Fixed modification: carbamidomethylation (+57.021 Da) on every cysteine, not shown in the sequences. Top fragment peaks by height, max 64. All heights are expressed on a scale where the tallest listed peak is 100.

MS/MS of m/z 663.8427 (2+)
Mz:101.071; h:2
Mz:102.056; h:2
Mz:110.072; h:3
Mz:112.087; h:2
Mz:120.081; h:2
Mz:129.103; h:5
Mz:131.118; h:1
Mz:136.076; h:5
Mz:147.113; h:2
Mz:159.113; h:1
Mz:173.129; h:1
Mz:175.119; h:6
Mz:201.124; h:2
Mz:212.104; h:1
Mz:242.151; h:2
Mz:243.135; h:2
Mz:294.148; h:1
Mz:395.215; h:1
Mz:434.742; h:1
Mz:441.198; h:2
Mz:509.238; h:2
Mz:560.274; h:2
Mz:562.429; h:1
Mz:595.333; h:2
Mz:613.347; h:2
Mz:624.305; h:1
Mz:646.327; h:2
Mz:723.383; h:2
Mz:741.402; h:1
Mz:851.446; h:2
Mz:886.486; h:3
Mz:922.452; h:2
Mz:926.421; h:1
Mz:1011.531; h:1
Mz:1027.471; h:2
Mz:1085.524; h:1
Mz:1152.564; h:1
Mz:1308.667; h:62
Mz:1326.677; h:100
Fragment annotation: prec = 1326.677 | y1-H2O = 129.103 | imm. Y = 136.076 | b2 = 242.151 | y1 = 147.113 | imm. Q = 101.071 | y4 = 509.238 | y9 = 1085.524 | y2 = 294.148
Rank 1: IQNSLYVTNM(+15.99)K
ID confidence: 0.90
Competing matches: none
Modifications: oxidation on M10
Elemental formula: C57H95N15O19S
Error: +4.5 ppm
Matched intensity: 51%
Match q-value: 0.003
From protein: Transmembrane 9 superfamily member (Tb03.26J7.350, Q580M3)
Order taken from the database: I1-Q2, N3-V7, T8-N9

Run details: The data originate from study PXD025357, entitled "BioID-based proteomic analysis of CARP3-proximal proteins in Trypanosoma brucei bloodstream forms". organism=Trypanosoma brucei. Sample conditions: material: cells; time: bloodstream form. Proteolysis was carried out with trypsin. Instrument used: Q Exactive. The peak lists were processed by MaxQuant, which moves fragments of known charge to their 1+ m/z.